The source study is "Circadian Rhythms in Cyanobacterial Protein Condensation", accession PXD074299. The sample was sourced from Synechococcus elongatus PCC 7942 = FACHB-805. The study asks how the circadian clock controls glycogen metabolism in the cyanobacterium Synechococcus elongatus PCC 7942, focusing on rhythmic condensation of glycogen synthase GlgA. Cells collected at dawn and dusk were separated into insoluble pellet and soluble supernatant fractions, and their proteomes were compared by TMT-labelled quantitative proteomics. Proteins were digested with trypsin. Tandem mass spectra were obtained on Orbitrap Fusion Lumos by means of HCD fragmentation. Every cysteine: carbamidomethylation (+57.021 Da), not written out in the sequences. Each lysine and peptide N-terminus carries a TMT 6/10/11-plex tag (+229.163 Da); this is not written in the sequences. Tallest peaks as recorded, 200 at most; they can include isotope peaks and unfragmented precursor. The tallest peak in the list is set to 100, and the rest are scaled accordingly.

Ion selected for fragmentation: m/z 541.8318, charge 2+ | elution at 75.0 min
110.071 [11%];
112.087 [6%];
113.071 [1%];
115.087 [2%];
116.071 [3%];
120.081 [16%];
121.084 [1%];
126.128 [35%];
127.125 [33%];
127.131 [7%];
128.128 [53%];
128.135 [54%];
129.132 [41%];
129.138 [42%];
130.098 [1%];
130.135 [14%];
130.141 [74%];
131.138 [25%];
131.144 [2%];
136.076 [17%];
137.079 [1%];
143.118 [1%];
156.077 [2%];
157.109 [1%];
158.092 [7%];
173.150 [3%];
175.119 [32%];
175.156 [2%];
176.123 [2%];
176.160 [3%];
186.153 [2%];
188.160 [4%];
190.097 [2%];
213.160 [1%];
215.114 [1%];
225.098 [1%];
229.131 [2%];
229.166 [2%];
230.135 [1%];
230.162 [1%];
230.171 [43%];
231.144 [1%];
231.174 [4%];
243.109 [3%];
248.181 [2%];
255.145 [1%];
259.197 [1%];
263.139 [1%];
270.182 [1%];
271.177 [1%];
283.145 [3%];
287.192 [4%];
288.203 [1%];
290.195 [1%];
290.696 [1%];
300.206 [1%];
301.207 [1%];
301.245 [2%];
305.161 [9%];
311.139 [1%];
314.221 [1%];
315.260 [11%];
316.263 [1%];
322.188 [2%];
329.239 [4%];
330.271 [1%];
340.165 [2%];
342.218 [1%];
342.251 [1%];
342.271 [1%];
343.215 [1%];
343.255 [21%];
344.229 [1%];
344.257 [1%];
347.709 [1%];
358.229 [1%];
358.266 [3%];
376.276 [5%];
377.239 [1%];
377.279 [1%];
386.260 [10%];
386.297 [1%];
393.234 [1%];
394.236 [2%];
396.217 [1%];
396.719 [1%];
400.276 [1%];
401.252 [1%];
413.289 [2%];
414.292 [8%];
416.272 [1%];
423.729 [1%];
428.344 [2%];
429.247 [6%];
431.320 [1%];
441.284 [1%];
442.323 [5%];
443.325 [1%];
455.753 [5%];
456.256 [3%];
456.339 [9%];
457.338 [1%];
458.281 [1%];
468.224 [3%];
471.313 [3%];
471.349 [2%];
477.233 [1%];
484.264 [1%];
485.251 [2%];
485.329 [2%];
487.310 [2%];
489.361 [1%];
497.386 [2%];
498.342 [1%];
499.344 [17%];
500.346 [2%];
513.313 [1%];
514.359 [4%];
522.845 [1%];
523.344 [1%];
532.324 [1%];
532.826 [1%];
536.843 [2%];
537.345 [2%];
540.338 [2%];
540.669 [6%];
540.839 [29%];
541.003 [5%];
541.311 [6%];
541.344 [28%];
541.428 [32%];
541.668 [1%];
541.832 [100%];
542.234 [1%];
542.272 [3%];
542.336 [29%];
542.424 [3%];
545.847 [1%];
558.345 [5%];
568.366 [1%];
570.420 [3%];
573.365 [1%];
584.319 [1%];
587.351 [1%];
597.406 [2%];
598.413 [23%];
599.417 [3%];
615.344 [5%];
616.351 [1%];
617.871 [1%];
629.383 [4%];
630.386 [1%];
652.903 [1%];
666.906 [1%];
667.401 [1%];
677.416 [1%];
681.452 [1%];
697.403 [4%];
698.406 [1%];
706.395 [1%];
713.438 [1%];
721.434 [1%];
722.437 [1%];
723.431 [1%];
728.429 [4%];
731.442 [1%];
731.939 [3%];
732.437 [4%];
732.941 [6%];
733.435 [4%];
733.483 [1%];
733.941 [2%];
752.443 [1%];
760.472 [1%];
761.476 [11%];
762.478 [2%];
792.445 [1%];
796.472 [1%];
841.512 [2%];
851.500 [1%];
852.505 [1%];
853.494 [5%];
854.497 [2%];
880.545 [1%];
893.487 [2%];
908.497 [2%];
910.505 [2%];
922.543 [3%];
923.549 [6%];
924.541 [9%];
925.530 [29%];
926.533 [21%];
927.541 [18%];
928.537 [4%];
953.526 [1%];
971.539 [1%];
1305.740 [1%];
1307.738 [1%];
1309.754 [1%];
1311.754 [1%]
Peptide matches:
  GVIVYFR (99%)
Modifications: only the fixed ones; Formula: C50[13C]4H84N11[15N]O11; Calculated mass: 1081.6487 Da; Precursor error: +0.3 ppm; Backbone bonds with an ion: 6 of 6; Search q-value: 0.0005; Neutral mass: 1081.649 Da; Order not fixed by the main ion series: none
Peak identities:
imm. R-NH3	112.087
imm. F	120.081
imm. F iso1	121.084
tag reporter	126.128
tag reporter	127.125
tag reporter	127.131
tag reporter	128.128
tag reporter	128.135
tag reporter	129.132
tag reporter	129.138
tag reporter	130.135
tag reporter	130.141
tag reporter	131.138
tag reporter	131.144
imm. Y	136.076
imm. Y iso1	137.079
y1-H2O	157.109
y1-NH3	158.092
y1	175.119
y1 iso1	176.123
cleaved tag	230.171
cleaved tag iso1	231.174
a1	259.197
b1	287.192
y2-NH3	305.161
y2	322.188
a2	358.266
b2	386.260
y3-NH3	468.224
a3	471.349
y3	485.251
b3	499.344
b3 iso1	500.346
p-H2O(2+)	532.826
p(2+)	541.832
p(2+) iso1	542.336
a4	570.420
y4	584.319
b4	598.413
b4 iso1	599.417
y5	697.403
y5 iso1	698.406
a5	733.483
b5	761.476
b5 iso1	762.478
y6	796.472